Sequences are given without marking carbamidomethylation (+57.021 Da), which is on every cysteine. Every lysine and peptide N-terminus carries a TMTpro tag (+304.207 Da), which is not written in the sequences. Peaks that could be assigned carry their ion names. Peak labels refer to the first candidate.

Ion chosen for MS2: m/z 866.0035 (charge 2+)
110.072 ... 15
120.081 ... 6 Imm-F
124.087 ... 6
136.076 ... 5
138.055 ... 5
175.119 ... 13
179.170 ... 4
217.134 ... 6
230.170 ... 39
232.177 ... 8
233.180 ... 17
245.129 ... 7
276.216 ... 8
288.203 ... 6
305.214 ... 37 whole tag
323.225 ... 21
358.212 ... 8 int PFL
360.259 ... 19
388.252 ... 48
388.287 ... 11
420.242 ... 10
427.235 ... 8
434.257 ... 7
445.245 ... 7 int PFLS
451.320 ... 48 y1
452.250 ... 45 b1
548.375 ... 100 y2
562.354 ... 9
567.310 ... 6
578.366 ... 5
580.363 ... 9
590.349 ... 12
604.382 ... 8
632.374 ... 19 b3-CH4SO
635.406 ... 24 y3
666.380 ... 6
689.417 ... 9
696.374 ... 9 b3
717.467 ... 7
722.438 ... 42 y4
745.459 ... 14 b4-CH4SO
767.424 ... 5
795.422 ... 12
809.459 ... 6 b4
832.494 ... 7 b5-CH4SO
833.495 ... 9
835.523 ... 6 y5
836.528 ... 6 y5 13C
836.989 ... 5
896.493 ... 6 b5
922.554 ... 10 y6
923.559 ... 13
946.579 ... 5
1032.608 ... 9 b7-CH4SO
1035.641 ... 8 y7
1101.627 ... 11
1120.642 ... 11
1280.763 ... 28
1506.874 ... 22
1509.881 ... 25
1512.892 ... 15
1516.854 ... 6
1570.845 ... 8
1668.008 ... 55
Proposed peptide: M[+15.9949]PFLSISSPK
Probability: 99%
Modified residues: oxidation on M1
Chemical formula: C67[13C]14H133N13[15N]4O21S
Theoretical neutral mass: 1729.9934 Da
Matched intensity: 43%
From protein: Neuroblast differentiation-associated protein AHNAK (AHNAK, Q09666)
Protein positions: 3405-3414
Taxon: Homo sapiens
Measured neutral mass: 1729.992 Da
Residues the ladder does not order: P2-F3

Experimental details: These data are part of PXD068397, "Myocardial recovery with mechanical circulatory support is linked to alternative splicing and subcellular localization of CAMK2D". The origin of the sample is Homo sapiens. Protease for the digest: trypsin. Data were collected on Q Exactive HF-X. Where isotope peaks gave a fragment's charge, it was converted to its singly charged m/z.